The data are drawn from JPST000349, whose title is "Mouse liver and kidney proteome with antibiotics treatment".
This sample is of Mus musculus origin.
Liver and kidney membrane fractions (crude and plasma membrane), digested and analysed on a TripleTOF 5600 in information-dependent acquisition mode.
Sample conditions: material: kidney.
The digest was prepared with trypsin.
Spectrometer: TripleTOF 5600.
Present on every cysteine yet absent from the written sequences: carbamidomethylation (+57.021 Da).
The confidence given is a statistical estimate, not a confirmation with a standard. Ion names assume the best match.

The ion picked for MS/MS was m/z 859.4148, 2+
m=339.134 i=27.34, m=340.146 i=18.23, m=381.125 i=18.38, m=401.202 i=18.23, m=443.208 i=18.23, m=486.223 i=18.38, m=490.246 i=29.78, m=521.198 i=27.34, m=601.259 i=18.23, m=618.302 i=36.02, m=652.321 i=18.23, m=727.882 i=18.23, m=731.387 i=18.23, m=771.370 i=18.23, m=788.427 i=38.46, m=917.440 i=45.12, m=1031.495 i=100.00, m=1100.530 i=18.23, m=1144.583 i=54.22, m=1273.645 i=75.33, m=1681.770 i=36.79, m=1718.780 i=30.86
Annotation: 490.246 y4; 618.302 y5 +Q; 731.387 y6 +L; 788.427 y7 +G; 917.440 y8 +E; 1031.495 y9 +N; 1144.583 y10 +L; 1273.645 y11 +E; 1100.530 b11; 771.370 y14-H2O++
Interpretation: GTSAQELNEGLQDLDK
P(correct): 0.99
PTMs: none | Theoretical neutral mass: 1716.8166 Da | Error: -0.9 ppm | Explained intensity: 62% | Backbone bonds with an ion: 8 of 15 | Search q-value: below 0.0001 | Protein: Clarin-3 (Clrn3, Q8BHH8) | Protein positions: 58-73 | Species: Mus musculus | Observed mass: 1716.815 Da | Residues the ladder does not order: G1-Q5, D13-K16